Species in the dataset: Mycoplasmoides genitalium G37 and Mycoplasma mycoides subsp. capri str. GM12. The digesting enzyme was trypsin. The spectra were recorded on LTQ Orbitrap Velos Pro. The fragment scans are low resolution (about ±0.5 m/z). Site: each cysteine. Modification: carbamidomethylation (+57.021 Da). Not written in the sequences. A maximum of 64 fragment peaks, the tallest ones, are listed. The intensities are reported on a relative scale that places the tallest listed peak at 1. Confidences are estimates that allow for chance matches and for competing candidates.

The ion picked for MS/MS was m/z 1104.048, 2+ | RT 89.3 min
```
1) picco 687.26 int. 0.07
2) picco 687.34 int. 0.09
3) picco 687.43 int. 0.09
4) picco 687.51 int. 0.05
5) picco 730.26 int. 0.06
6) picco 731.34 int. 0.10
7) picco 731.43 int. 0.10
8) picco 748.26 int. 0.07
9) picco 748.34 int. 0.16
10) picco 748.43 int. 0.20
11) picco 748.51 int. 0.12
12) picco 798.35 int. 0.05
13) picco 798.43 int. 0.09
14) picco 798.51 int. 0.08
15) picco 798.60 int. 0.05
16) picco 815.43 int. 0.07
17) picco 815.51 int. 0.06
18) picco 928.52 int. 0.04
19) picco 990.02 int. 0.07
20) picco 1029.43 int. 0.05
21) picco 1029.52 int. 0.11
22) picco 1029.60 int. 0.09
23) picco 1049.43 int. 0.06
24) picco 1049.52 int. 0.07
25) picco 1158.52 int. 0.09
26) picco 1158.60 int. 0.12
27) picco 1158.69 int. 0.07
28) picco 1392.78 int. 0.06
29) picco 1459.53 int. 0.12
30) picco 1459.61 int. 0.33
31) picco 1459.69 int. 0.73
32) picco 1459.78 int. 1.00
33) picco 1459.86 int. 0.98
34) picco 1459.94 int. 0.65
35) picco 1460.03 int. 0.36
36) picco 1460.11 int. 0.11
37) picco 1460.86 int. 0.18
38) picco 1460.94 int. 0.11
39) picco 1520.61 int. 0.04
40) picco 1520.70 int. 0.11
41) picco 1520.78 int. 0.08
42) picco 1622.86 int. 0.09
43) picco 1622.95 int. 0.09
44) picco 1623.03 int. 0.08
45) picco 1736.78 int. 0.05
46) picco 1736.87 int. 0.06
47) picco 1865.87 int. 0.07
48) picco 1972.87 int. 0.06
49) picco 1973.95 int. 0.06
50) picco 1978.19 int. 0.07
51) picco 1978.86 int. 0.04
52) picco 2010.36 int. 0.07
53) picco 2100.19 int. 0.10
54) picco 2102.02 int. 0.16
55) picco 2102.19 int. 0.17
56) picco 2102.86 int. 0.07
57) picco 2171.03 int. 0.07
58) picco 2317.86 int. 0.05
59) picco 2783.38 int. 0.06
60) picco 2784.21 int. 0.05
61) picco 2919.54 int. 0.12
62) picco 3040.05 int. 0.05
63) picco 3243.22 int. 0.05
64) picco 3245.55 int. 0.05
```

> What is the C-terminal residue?
It is lysine (K).

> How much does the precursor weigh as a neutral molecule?
With 1.00728 as the proton mass, (m/z − 1.00728) × 2 = 2206.081 Da.

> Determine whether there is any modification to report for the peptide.
None to report.

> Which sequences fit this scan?
DLIENYPGFETIQGPDLASK (99%)

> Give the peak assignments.
* 687.34 = y7
* 731.43 = b6-NH3
* 748.43 = b6
* 798.43 = y8-NH3
* 815.43 = y8
* 928.52 = y9
* 990.02 = y18++
* 1029.52 = y10
* 1049.52 = b9
* 1158.60 = y11
* 1392.78 = b12
* 1459.78 = y14
* 1520.70 = b13
* 1622.95 = y15
* 1736.87 = y16
* 1865.87 = y17
* 1978.86 = y18